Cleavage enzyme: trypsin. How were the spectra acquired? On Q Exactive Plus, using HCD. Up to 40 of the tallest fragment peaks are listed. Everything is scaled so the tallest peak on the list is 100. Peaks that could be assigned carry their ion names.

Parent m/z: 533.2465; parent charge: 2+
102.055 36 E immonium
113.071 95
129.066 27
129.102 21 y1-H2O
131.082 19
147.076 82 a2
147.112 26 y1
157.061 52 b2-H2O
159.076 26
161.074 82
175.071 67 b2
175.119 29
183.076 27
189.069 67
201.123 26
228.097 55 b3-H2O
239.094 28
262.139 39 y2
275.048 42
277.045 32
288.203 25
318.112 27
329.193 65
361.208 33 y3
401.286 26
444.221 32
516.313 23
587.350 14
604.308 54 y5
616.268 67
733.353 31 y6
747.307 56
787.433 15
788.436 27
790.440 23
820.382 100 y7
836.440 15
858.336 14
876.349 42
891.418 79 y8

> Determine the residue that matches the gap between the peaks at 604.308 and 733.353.
They sit 129.045 apart, and that matches glutamate (E) (residue mass 129.043).

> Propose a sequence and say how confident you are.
{"SSASEGWVDK": "99%"}